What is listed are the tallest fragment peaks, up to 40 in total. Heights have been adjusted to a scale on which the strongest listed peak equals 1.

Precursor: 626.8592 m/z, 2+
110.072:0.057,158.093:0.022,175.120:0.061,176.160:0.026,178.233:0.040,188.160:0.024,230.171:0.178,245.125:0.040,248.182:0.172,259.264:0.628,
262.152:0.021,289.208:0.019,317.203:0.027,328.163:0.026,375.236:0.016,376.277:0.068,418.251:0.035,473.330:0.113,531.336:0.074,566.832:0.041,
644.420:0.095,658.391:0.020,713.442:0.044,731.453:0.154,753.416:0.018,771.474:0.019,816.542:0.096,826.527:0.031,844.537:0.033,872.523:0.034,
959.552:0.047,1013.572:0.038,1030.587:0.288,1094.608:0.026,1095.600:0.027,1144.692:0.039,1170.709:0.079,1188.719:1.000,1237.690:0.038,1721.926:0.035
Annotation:
- y1 +R, 175.120
- y2 +S, 262.152
- b1 +(+229.16)-S, 317.203
- b2 +T, 418.251
- b3 +L, 531.336
- b4 +L, 644.420
- b5 +S, 731.453
- b6 +I, 844.537
- y1-NH3, 158.093
- y2-NH3, 245.125
- y6-CH4SO, 658.391
- y7-CH4SO, 771.474
- y8-CH4SO, 872.523
- b5-H2O, 713.442
- b6-H2O, 826.527
- a1, 289.208
- a6, 816.542
- cleaved tag, 230.171
First choice: (+229.16)-STLLSIM(+15.99)SR
Confidence: 99%
Not ruled out: n/a
Modified residues: a TMT 6/10/11-plex tag on the N-terminus and oxidation on M7; Monoisotopic mass: 1251.7060 Da; Matched intensity: 26%; From protein: Petrobactin import ATP-binding protein YclP (yclP, P94420); Location: 41-49; Organism: Bacillus subtilis; Residues whose order the peaks leave open: none

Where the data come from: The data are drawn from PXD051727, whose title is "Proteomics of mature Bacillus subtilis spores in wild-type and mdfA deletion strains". Source species: Bacillus subtilis PY79. Peptides were generated by digestion with trypsin. Spectra were acquired on Orbitrap Fusion.